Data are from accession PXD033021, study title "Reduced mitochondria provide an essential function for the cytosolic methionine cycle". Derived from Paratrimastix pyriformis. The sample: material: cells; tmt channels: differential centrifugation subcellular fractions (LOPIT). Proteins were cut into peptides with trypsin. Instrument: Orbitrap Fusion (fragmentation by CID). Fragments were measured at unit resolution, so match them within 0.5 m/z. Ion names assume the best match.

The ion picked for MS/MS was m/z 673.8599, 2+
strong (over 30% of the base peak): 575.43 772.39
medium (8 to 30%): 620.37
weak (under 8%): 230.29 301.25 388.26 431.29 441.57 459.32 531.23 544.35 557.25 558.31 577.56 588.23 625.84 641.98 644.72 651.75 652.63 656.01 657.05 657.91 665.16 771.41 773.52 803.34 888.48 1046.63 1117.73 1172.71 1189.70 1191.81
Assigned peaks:
- y5, 575.43
- y8, 888.48
- y10, 1046.63
- b1, 301.25
- b2, 388.26
- b3, 459.32
- b6, 772.39
- b10, 1172.71
- y5-H2O, 557.25
- a3, 431.29
Candidate sequences: {"[TMT6plex]-ASAPTDPTTTR": "99%"}
Mods: a TMT 6/10/11-plex tag on the N-terminus; Elemental formula: C53[13C]4H96N15[15N]O21; Precursor mass error: +0.9 ppm; Protein: Acyl-CoA thioesterase (PAPYR_5303, A0ABQ8ULH2); Measured neutral mass: 1345.705 Da